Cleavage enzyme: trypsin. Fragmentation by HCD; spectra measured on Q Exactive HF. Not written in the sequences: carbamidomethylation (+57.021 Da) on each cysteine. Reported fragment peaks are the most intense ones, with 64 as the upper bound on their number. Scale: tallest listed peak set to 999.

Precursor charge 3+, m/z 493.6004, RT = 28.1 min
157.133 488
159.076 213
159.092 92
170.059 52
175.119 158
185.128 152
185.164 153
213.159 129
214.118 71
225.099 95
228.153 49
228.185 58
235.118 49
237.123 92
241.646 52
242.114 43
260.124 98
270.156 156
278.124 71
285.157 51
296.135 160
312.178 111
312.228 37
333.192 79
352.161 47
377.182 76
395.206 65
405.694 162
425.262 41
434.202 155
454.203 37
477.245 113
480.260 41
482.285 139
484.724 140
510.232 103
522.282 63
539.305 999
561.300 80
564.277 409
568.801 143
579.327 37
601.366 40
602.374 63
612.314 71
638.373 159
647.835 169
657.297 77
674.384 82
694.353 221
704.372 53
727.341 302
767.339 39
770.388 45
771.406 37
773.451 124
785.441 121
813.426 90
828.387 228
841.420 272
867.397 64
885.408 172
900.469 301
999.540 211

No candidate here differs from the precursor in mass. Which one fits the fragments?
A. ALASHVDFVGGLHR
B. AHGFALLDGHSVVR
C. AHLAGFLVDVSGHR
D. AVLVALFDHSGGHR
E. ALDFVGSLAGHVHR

Final answer: A, ALASHVDFVGGLHR. Ion matches (b and y): 20 for A, 2 for B, 3 for C, 3 for D and 5 for E.

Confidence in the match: firm, 99%
Interpreted peaks: a(2) 157.13, internal AS 159.08, y(1) 175.12, b(2) 185.13, internal VGG 214.12, internal SH 225.10, y(4)^2 241.65, y(5)^2 270.16, internal ASH-H2O 278.12, internal ASH 296.14, y(2) 312.18, internal HVD 352.16, internal ASHV 395.21, y(3) 425.26, b(5) 480.26, y(4) 482.29, y(5)-NH3 522.28, y(5) 539.31, y(10)^2 568.80, b(6) 579.33, y(11)^2 612.31, y(6) 638.37, y(12)^2 647.84, b(7) 694.35, y(13)^2 704.37, y(7) 785.44, a(8) 813.43, b(8) 841.42, y(8) 900.47, y(9) 999.54
Apparently also in the isolation window: LVVLGSGGVGK (2+), giving b(2) 213.16, b(3) 312.23, y(7) 561.30, y(8) 674.38, y(9) 773.45